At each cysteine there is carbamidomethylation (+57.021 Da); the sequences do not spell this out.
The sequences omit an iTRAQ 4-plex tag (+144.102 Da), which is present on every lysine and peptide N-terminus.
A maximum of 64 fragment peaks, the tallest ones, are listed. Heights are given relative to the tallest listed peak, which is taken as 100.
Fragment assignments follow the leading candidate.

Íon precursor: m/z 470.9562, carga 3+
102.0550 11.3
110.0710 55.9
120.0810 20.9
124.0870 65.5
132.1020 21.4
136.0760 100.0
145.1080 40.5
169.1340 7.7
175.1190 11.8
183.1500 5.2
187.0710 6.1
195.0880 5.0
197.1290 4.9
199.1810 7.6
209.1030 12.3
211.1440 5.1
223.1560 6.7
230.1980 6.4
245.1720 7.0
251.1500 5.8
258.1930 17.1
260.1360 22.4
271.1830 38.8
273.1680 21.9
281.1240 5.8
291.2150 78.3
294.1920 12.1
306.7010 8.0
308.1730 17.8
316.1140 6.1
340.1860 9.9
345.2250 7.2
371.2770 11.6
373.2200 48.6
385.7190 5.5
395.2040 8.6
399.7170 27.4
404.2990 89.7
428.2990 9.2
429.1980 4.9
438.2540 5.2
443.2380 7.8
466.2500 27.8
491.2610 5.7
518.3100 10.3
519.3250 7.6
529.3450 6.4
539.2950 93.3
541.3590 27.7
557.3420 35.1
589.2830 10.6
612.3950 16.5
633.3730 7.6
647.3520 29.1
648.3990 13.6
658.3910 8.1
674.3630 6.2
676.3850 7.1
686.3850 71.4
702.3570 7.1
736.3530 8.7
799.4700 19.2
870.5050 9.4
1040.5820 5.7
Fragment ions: 102.0550 = immonium E, 110.0710 = immonium H, 145.1080 = whole tag, 230.1980 = a1+, 258.1930 = b1+, 271.1830 = y3++, 291.2150 = y1+, 306.7010 = y4++, 316.1140 = internal GEE, 371.2770 = b2+, 404.2990 = y2+, 428.2990 = b3+, 429.1980 = internal IGEE, 529.3450 = a4+, 541.3590 = y3+, 557.3420 = b4+, 612.3950 = y4+, 658.3910 = a5+, 686.3850 = b5+, 799.4700 = b6+, 870.5050 = b7+, 1040.5820 = y8+
Rank 1: LIGEELAHLK (confident)
PTMs: only the fixed ones
Elemental formula: C59[13C]6H111N15[15N]2O17
Explained intensity: 44%
Bonds covered: 9 of 9
Source protein: Ataxin-3 (Atxn3, Q9CVD2)
Measured neutral mass: 1409.847 Da
Order not fixed by the main ion series: none

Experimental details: The biological material was derived from Mus musculus. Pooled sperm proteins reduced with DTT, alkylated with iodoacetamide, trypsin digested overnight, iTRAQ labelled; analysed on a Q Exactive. The sample: material: sperm; itraq mix: Cmtm4 knockout and wild type. Proteins were digested with trypsin. The peptides were measured on Q Exactive.